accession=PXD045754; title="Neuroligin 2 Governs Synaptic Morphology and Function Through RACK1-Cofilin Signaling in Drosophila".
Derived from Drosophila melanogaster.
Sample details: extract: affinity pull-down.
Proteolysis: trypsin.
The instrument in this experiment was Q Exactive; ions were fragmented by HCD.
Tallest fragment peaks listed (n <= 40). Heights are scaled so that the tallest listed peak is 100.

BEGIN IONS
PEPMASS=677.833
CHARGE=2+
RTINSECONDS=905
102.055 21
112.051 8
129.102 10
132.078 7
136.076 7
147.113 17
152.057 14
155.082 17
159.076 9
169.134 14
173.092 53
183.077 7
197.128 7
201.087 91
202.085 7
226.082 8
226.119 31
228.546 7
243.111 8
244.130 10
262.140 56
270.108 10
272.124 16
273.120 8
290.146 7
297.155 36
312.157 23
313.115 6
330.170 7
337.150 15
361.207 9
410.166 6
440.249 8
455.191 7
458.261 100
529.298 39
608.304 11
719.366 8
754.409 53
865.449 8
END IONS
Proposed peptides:
  AEASNQPQAPVDK | very high, 99%
Modifications: none | Intensity explained: 83% | Backbone bonds with an ion: 8 of 12 | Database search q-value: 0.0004 | Protein: Cuticular protein 72Ec (Cpr72Ec, Q9VV46) | Location: 88-100 | Precursor neutral mass: 1353.651 Da
Ion assignments:
m/z 147.113: y1 +K
m/z 262.140: y2 +D
m/z 361.207: y3 +V
m/z 458.261: y4 +P
m/z 529.298: y5 +A
m/z 754.409: y7 +PQ
m/z 201.087: b2 +AE
m/z 272.124: b3 +A
m/z 129.102: y1-H2O
m/z 440.249: y4-H2O
m/z 865.449: y8-NH3
m/z 183.077: b2-H2O
m/z 455.191: b5-H2O
m/z 173.092: a2
m/z 244.130: a3
m/z 159.076: internal-AS
m/z 169.134: internal-PV-CO
m/z 197.128: internal-PV
m/z 226.119: internal-QP
m/z 243.111: internal-NQ
m/z 273.120: internal-ASN
m/z 297.155: internal-PQA
m/z 312.157: internal-PVD
m/z 608.304: internal-PQAPVD
m/z 102.055: Imm-E